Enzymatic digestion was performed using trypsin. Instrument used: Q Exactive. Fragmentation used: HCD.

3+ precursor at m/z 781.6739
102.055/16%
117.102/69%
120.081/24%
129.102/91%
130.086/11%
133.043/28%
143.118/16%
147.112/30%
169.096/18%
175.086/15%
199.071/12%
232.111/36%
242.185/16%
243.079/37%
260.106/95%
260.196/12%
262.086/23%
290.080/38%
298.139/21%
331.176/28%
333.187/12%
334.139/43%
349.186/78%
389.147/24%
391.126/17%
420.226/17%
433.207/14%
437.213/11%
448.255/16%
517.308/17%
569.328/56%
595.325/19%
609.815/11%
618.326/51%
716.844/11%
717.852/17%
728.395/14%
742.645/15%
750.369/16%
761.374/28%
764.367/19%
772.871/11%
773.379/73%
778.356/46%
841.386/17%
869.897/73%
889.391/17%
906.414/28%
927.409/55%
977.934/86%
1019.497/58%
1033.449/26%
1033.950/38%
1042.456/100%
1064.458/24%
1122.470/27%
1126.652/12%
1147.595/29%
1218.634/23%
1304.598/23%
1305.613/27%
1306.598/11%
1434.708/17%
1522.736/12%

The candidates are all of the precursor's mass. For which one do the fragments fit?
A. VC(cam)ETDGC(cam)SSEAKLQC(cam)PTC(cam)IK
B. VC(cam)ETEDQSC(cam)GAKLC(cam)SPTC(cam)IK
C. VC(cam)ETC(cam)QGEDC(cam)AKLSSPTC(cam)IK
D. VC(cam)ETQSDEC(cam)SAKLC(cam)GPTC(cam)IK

The answer is VC(cam)ETDGC(cam)SSEAKLQC(cam)PTC(cam)IK, option A.

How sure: confident, 99%
Ions assigned: E immonium (102.06), y1-H2O (129.10), y1-NH3 (130.09), C(cam) immonium (133.04), y1 (147.11), a2 (232.11), y2-H2O (242.19), b2 (260.11), y2 (260.20), int. TC(cam) (262.09), int. C(cam)E (290.08), b3 (389.15), int. C(cam)ET (391.13), y3 (420.23), y10(2+) (609.82), y5 (618.33), y12(2+) (717.85), y13(2+) (761.37), y6 (778.36), y14(2+) (841.39), y15(2+) (869.90), y7-NH3 (889.39), y7 (906.41), y16(2+) (927.41), y17(2+) (977.93), y8 (1019.50), y18-H2O(2+) (1033.45), y18-NH3(2+) (1033.95), y18(2+) (1042.46), y19(2+) (1122.47), y9 (1147.60), y10 (1218.63), y12 (1434.71)